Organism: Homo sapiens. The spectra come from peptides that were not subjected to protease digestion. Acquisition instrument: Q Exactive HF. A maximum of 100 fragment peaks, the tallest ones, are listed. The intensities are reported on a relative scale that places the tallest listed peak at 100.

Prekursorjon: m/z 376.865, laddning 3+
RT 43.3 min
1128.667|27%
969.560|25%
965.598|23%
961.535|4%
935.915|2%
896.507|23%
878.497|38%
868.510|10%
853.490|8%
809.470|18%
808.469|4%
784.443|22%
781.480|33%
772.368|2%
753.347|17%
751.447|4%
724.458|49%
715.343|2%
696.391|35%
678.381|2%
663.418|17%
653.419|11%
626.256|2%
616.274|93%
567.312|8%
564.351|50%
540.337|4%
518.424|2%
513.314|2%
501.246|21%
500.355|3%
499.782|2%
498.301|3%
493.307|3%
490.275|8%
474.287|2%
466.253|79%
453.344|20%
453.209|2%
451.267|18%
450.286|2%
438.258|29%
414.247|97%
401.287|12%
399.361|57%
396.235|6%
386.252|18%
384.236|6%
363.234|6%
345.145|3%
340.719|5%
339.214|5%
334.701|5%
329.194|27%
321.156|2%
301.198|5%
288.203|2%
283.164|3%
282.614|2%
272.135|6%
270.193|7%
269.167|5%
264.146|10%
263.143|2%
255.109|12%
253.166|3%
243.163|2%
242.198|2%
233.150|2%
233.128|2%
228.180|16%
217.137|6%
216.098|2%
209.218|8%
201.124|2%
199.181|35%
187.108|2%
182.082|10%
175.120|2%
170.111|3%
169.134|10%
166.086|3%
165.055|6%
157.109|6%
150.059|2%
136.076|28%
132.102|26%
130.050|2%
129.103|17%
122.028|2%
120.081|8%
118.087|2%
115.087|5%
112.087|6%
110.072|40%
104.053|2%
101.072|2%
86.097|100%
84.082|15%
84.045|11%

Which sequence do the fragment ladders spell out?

Neutral mass 1127.573 Da (precursor m/z 376.865, 3+).

y-ion ladder, read starting at the C-terminus, from H2O plus a proton (19.018):
y1 182.082: +163.064 = Y
y2 345.145: +163.063 = Y
y3 501.246: +156.101 = R
y4 616.274: +115.028 = D
y5 715.343: +99.069 = V
y6 772.368: +57.025 = G
End of the y ladder to MH+: 356.21 = a gap, not read here

b ladder, starting at 1.007 for a proton, read from the N-terminus:
b2 270.193: +269.186 = a gap that could be L/I + R
b4 414.247: +144.054 = a gap that could be G + S
b5 513.314: +99.067 = V
b7 784.443: +271.129 = a gap that could be D + R
Last b ion to MH+ minus water: 326.13 = tentatively Y + Y

From b 270.193, y 772.368 and the neutral mass: 87.03 = S

Reading, N- to C-terminus: [269.186]SGVDRYY (unresolved stretches are given as masses).

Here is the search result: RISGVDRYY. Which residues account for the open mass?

RI accounts for the 269.186 gap (calc. 269.185).
Total: 1127.572 Da calculated, 1127.573 Da from the precursor.

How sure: 99%
Fragment annotation: y1 = 182.082, y2 = 345.145, y3 = 501.246, y4 = 616.274, y5 = 715.343, y6 = 772.368, b2 = 270.193, b4 = 414.247, b5 = 513.314, b7 = 784.443, b2-NH3 = 253.166, b3-H2O = 339.214, b3-H2O^2 = 170.111, b4-H2O = 396.235, a2 = 242.198, a4 = 386.252, imm. L/I = 86.097, imm. R-NH3 = 112.087, imm. Y = 136.076